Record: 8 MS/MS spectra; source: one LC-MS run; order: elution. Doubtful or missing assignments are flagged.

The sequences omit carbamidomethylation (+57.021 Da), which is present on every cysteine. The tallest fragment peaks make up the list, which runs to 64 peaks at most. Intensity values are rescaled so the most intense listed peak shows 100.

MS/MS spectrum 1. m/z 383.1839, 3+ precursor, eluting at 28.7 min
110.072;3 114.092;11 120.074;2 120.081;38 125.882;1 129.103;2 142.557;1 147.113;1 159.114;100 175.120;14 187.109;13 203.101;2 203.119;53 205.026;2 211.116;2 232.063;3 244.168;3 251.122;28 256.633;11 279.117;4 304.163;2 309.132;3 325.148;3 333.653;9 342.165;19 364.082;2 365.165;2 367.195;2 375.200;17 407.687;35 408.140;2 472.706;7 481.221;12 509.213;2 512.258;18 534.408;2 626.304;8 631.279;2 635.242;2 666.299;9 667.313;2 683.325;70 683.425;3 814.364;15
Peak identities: 175.120 -> y1 | 304.163 -> y2 | 375.200 -> y3 | 512.258 -> y4 | 256.633 -> y4(2+) | 626.304 -> y5 | 683.325 -> y6 | 342.165 -> y6(2+) | 814.364 -> y7 | 407.687 -> y7(2+) | 481.221 -> y8(2+) | 187.109 -> b2 | 666.299 -> y6-17 | 333.653 -> y6-17(2+) | 472.706 -> y8-17(2+) | 159.114 -> a2 | 251.122 -> internal FM-28 | 279.117 -> internal FM | 309.132 -> internal GNH | 110.072 -> immonium H | 120.081 -> immonium F
Best match: SVFMGNHAER (secure)
Molecular formula: C48H74N16O15S | Monoisotopic mass: 1146.5240 Da | Bonds covered: 8 of 9 | Taxon: Homo sapiens | Residues whose order the peaks leave open: S1-V2

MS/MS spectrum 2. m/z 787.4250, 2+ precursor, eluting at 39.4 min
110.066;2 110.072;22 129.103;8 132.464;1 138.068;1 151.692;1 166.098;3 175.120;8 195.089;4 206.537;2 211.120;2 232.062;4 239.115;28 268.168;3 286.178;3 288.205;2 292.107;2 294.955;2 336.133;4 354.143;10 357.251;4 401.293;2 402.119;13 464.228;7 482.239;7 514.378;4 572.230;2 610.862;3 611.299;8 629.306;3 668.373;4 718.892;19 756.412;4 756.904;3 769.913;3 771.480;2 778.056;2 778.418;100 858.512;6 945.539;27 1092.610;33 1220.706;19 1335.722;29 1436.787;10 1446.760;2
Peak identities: 175.120 -> y1 | 288.205 -> y2 | 401.293 -> y3 | 514.378 -> y4 | 771.480 -> y6 | 858.512 -> y7 | 945.539 -> y8 | 1092.610 -> y9 | 1220.706 -> y10 | 610.862 -> y10(2+) | 1335.722 -> y11 | 668.373 -> y11(2+) | 1436.787 -> y12 | 718.892 -> y12(2+) | 239.115 -> b2 | 354.143 -> b3 | 482.239 -> b4 | 629.306 -> b5 | 336.133 -> b3-18 | 464.228 -> b4-18 | 611.299 -> b5-18 | 211.120 -> a2 | 778.418 -> prec-18(2+) | 110.072 -> immonium H
Best match: HTDKFSSQELILR (secure)
Molecular formula: C69H112N20O22 | Monoisotopic mass: 1572.8260 Da | Bonds covered: 11 of 12 | Taxon: Homo sapiens | Residues whose order the peaks leave open: Q8-E9

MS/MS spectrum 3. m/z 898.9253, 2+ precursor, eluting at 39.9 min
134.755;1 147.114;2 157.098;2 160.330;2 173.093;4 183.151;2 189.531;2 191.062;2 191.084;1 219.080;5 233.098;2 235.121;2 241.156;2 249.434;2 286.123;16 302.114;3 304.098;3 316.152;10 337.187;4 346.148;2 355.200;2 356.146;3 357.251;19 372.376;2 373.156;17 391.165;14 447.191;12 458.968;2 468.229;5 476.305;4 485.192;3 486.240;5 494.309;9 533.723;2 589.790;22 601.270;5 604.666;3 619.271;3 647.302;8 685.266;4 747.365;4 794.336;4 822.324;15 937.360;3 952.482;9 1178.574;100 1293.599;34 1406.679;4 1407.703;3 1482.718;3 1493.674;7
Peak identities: 147.114 -> y1 | 357.251 -> y3 | 494.309 -> y4 | 952.482 -> y8 | 1178.574 -> y10 | 589.790 -> y10(2+) | 1293.599 -> y11 | 647.302 -> y11(2+) | 1406.679 -> y12 | 747.365 -> y13(2+) | 173.093 -> b2 | 391.165 -> b4 | 619.271 -> b6 | 468.229 -> y8-17(2+) | 286.123 -> b3-18 | 373.156 -> b4-18 | 486.240 -> b5-18 | 601.270 -> b6-18 | 191.084 -> internal MS-28 | 219.080 -> internal MS | 233.098 -> internal TM | 235.121 -> internal HP | 316.152 -> internal SLD | 356.146 -> internal PEE | 447.191 -> internal MSLD | 485.192 -> internal PEEE | 685.266 -> internal PEEEAE
Best match: ATMSLDPEEEAEHPIK (secure)
Molecular formula: C76H121N19O29S | Monoisotopic mass: 1795.8298 Da | Bonds covered: 9 of 15 | Taxon: Homo sapiens | Residues whose order the peaks leave open: A1-T2, P7-E8, E9-E12, P14-I15

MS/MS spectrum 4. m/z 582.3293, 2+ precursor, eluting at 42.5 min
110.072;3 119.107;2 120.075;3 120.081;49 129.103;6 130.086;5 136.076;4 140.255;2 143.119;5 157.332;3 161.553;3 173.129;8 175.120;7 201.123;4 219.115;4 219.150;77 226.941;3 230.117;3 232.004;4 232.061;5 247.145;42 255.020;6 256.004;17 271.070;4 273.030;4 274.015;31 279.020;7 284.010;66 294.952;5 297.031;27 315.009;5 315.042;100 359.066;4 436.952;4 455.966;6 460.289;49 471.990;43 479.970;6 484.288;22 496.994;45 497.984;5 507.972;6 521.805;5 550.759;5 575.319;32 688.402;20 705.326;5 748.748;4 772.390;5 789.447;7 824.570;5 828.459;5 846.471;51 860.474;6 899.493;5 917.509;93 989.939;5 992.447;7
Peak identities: 175.120 -> y1 | 460.289 -> y4 | 575.319 -> y5 | 688.402 -> y6 | 789.447 -> y7 | 846.471 -> y8 | 917.509 -> y9 | 247.145 -> b2 | 828.459 -> y8-18 | 899.493 -> y9-18 | 219.150 -> a2 | 219.115 -> internal FA | 230.117 -> internal AGT | 120.081 -> immonium F
Best match: VFAGTLN(deam)TALR (secure)
Molecular formula: C52H86N14O16 | Monoisotopic mass: 1162.6346 Da | Bonds covered: 7 of 10 | Taxon: Homo sapiens | Residues whose order the peaks leave open: V1-F2, T8-L10

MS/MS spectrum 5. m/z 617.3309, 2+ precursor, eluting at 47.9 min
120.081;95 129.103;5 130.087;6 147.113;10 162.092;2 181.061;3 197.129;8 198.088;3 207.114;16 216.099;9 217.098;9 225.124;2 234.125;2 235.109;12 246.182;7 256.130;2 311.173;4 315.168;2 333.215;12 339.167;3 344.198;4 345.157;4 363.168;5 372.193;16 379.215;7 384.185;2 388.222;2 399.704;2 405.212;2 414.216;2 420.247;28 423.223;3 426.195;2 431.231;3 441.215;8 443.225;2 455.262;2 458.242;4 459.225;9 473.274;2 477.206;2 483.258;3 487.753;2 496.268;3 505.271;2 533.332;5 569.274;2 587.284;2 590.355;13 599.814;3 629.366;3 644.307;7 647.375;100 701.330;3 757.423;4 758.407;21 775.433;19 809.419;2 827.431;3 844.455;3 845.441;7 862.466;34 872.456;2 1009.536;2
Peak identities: 147.113 -> y1 | 246.182 -> y2 | 333.215 -> y3 | 420.247 -> y4 | 533.332 -> y5 | 590.355 -> y6 | 647.375 -> y7 | 775.433 -> y8 | 388.222 -> y8(2+) | 862.466 -> y9 | 1009.536 -> y10 | 505.271 -> y10(2+) | 225.124 -> b2 | 372.193 -> b3 | 459.225 -> b4 | 587.284 -> b5 | 644.307 -> b6 | 701.330 -> b7 | 129.103 -> y1-18 | 130.087 -> y1-17 | 629.366 -> y7-18 | 757.423 -> y8-18 | 758.407 -> y8-17 | 379.215 -> y8-18(2+) | 844.455 -> y9-18 | 845.441 -> y9-17 | 423.223 -> y9-17(2+) | 496.268 -> y10-18(2+) | 207.114 -> b2-18 | 441.215 -> b4-18 | 569.274 -> b5-18 | 197.129 -> a2 | 344.198 -> a3 | 431.231 -> a4 | 198.088 -> internal SQ-18 | 216.099 -> internal SQ | 217.098 -> internal FS-18 | 235.109 -> internal FS | 315.168 -> internal GGIS | 345.157 -> internal FSQ-18 | 363.168 -> internal FSQ | 120.081 -> immonium F
Best match: (pyro)-QIFSQGGISSVK (secure)
Molecular formula: C55H88N14O18 | Monoisotopic mass: 1232.6401 Da | Bonds covered: 10 of 11 | Taxon: Homo sapiens | Residues whose order the peaks leave open: Q1-I2

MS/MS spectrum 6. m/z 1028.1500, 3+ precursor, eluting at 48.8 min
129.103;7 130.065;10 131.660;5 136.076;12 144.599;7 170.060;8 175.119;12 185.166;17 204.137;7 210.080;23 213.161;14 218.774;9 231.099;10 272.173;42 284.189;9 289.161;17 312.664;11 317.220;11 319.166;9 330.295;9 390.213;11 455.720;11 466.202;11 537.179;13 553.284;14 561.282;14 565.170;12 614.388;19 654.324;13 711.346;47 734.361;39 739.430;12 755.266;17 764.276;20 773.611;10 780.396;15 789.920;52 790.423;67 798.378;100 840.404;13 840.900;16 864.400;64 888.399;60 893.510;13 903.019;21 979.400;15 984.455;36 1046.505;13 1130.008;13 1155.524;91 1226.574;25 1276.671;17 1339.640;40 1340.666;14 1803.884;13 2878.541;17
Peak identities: 175.119 -> y1 | 289.161 -> y3 | 390.213 -> y4 | 553.284 -> y5 | 654.324 -> y6 | 711.346 -> y7 | 798.378 -> y8 | 984.455 -> y9 | 1155.524 -> y11 | 1226.574 -> y12 | 1339.640 -> y13 | 1340.666 -> b13-17 | 129.103 -> a2 | 136.076 -> immonium Y
Best match: VGRVLSAMINSNDDN(deam)GVLAGNWSGTYTGGR (favoured); alternatively VGRVLSAMINSNDDNGVLAGNWSGTYTGGR selected as M+1 (outside chance); alternatively VGRVLSAMINSN(deam)DDNGVLAGNWSGTYTGGR (outside chance); alternatively VGRVLSAMIN(deam)SNDDNGVLAGNWSGTYTGGR (outside chance)
Taxon: Homo sapiens

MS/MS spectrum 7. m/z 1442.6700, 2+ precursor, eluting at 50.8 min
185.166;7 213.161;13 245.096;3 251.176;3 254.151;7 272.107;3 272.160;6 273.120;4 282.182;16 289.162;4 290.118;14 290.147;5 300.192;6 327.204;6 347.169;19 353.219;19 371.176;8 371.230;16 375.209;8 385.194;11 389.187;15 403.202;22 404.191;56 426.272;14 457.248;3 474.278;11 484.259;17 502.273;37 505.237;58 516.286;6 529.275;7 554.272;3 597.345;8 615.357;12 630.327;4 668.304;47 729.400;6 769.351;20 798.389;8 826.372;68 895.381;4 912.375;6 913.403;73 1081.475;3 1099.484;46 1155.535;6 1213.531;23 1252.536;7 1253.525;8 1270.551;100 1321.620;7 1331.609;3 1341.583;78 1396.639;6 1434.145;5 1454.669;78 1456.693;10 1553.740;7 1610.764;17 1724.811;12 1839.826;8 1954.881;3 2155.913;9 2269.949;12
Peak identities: 290.147 -> y2 | 347.169 -> y3 | 404.191 -> y4 | 505.237 -> y5 | 668.304 -> y6 | 769.351 -> y7 | 826.372 -> y8 | 913.403 -> y9 | 1099.484 -> y10 | 1213.531 -> y11 | 1270.551 -> y12 | 1341.583 -> y13 | 1454.669 -> y14 | 1553.740 -> y15 | 1610.764 -> y16 | 1724.811 -> y17 | 1839.826 -> y18 | 1954.881 -> y19 | 2155.913 -> y21 | 213.161 -> b2 | 300.192 -> b3 | 371.230 -> b4 | 502.273 -> b5 | 615.357 -> b6 | 729.400 -> b7 | 1331.609 -> b13 | 273.120 -> y2-17 | 1081.475 -> y10-18 | 1252.536 -> y12-18 | 1253.525 -> y12-17 | 282.182 -> b3-18 | 353.219 -> b4-18 | 484.259 -> b5-18 | 597.345 -> b6-18 | 185.166 -> a2 | 474.278 -> a5 | 1434.145 -> prec-17(2+) | 254.151 -> internal LSA-18 | 272.107 -> internal SAM-18 | 272.160 -> internal LSA | 290.118 -> internal SAM | 403.202 -> internal LSAM
Best match: VLSAMINSNDDNGVLAGNWSGTYTGGRD (secure)
Molecular formula: C120H186N36O45S | Monoisotopic mass: 2883.3093 Da | Bonds covered: 24 of 27 | Taxon: Homo sapiens | Residues whose order the peaks leave open: V1-L2, S8-N9, R27-D28

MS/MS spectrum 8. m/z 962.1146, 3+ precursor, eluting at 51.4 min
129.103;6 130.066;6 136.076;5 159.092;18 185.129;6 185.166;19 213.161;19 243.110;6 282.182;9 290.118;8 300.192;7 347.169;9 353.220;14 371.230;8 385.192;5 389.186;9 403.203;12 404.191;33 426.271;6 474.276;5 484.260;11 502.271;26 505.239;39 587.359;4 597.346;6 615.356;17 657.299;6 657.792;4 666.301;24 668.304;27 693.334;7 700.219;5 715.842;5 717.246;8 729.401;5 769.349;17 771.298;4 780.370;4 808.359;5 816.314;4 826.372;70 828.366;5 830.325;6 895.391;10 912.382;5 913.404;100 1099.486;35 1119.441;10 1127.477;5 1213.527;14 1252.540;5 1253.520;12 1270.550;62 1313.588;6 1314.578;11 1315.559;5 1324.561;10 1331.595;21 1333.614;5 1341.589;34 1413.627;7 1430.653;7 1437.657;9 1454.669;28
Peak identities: 347.169 -> y3 | 404.191 -> y4 | 505.239 -> y5 | 668.304 -> y6 | 769.349 -> y7 | 826.372 -> y8 | 913.404 -> y9 | 1099.486 -> y10 | 1213.527 -> y11 | 1270.550 -> y12 | 1341.589 -> y13 | 1454.669 -> y14 | 213.161 -> b2 | 300.192 -> b3 | 371.230 -> b4 | 502.271 -> b5 | 615.356 -> b6 | 729.401 -> b7 | 1331.595 -> b13 | 1430.653 -> b14 | 808.359 -> y8-18 | 895.391 -> y9-18 | 1252.540 -> y12-18 | 1253.520 -> y12-17 | 1324.561 -> y13-17 | 1437.657 -> y14-17 | 282.182 -> b3-18 | 353.220 -> b4-18 | 484.260 -> b5-18 | 597.346 -> b6-18 | 1313.588 -> b13-18 | 1314.578 -> b13-17 | 1413.627 -> b14-17 | 185.166 -> a2 | 474.276 -> a5 | 587.359 -> a6 | 185.129 -> internal LA | 243.110 -> internal AGN | 290.118 -> internal SAM | 403.203 -> internal LSAM | 136.076 -> immonium Y | 159.092 -> immonium W
Best match: VLSAMINSNDDNGVLAGNWSGTYTGGRD (secure)
Molecular formula: C120H186N36O45S | Monoisotopic mass: 2883.3093 Da | Bonds covered: 19 of 27 | Taxon: Homo sapiens | Residues whose order the peaks leave open: V1-L2, S8-G13, G26-D28

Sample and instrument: In terms of species, the sample is from Homo sapiens. These are HCD spectra.